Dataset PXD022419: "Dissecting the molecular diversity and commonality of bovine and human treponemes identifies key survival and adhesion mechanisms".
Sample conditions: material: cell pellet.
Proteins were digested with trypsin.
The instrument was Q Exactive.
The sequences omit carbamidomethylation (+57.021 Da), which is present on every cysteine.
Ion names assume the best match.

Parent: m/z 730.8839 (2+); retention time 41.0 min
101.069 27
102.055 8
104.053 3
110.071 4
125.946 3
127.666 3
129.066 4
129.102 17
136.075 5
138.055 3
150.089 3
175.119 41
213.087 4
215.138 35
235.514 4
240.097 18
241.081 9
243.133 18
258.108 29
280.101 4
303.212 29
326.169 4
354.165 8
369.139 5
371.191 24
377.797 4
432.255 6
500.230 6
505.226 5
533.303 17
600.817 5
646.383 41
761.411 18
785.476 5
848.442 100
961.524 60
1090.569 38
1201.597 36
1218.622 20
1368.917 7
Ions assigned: 175.119 y1, 303.212 y2, 432.255 y3, 533.303 y4, 646.383 y5, 761.411 y6, 848.442 y7, 961.524 y8, 1090.569 y9, 1218.622 y10, 243.133 b2, 371.191 b3, 500.230 b4, 1201.597 y10-NH3, 600.817 y10-H2O++, 354.165 b3-NH3, 215.138 a2, 240.097 int EQ-H2O, 258.108 int EQ, 102.055 immonium E
Possible peptides:
  LEQELSDLTEKR: high, 99%
Modified residues: none
Formula: C61H105N17O24
Calculated monoisotopic mass: 1459.7518 Da
Precursor mass error: +1.0 ppm
Backbone bonds with an ion: 10 of 11
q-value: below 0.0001
Stretches of unproven order: L1-E2